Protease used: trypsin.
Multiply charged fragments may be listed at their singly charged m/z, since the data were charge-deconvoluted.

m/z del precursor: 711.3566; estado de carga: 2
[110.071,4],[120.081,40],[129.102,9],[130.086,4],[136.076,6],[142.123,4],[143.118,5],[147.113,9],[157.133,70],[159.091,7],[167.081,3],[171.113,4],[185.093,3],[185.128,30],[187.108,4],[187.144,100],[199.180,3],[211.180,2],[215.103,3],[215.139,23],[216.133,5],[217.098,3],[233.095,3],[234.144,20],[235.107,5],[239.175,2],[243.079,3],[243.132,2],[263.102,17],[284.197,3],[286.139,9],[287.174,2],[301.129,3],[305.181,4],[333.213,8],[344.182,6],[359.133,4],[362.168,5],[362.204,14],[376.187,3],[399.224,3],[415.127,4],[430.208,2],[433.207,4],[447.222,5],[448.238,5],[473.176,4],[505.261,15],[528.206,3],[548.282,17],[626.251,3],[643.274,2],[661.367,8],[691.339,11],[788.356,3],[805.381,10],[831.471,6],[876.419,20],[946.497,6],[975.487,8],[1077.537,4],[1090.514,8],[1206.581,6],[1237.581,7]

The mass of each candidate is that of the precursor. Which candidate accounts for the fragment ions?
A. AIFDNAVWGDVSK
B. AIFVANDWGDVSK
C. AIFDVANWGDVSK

Result: C, AIFDVANWGDVSK. The number of matched b and y ions is 11 for A, 9 for B and 13 for C.

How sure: secure, 99%
Ion assignments: 120.08 imm. F, 129.10 y1-H2O, 130.09 y1-NH3, 143.12 int(VA-CO), 147.11 y1, 157.13 a2, 159.09 imm. W, 171.11 int(VA), 185.13 b2, 187.11 int(VS), 215.10 int(DV), 216.13 y2-H2O, 234.14 y2, 235.11 int(FD-CO), 263.10 int(FD), 286.14 int(DVA), 301.13 int(NW), 333.21 y3, 359.13 int(WGD), 362.17 int(FDV), 376.19 int(IFD), 433.21 int(FDVA), 447.22 b4, 448.24 y4, 473.18 int(NWGD), 505.26 y5, 691.34 y6, 788.36 y7-NH3, 805.38 y7, 876.42 y8, 975.49 y9, 1090.51 y10, 1237.58 y11